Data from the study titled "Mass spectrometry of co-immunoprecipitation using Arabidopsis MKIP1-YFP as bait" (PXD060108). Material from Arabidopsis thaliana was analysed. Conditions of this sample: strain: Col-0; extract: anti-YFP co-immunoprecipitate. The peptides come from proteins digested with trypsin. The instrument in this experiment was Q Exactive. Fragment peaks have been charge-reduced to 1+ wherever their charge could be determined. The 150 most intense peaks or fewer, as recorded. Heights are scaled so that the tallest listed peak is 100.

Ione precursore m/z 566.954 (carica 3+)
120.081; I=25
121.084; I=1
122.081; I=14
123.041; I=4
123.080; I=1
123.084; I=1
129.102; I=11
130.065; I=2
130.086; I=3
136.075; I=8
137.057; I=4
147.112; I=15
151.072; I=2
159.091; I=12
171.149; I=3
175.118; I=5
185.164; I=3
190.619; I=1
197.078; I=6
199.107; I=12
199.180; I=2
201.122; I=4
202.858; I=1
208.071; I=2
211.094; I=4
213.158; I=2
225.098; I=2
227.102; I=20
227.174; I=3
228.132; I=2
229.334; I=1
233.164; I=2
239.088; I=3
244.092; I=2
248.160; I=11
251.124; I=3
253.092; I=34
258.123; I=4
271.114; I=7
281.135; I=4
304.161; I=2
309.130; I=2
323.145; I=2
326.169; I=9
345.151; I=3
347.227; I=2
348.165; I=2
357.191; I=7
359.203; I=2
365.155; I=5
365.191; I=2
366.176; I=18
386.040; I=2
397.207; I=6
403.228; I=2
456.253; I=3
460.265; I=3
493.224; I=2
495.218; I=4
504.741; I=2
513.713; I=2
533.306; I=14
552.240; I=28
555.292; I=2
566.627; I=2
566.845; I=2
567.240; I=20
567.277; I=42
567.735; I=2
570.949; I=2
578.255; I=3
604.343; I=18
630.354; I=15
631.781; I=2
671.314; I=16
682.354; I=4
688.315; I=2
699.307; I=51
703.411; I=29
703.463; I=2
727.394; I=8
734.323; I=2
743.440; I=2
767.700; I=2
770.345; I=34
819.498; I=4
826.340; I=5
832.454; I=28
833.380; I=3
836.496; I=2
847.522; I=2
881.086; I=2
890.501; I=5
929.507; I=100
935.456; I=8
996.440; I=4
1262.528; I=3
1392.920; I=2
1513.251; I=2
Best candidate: DHIEGFAPEVAWVTK
Confidence in the match: secure
Calculated monoisotopic mass: 1697.8413 Da
Observed mass: 1697.840 Da
Fragment annotation: 929.507: y8; 699.307: b6; 770.345: b7; 253.092: b2; 703.411: y6; 832.454: y7; 552.240: b5; 120.081: immonium F; 227.102: internal PE; 604.343: y5; 366.176: b3; 671.314: a6; 147.112: y1; 533.306: y4; 159.091: immonium W; 199.107: internal PE-28; 248.160: y2; 129.102: y1-18; 326.169: internal PEV; 357.191: internal VAW; 397.207: internal APEV; 495.218: b4; 258.123: internal AW; 682.354: internal PEVAWV; 996.440: b9; 201.122: internal VT; 456.253: y8-18^2; 130.086: y1-17; 347.227: y3; 225.098: a2; 348.165: b3-18; 121.084: immonium F+i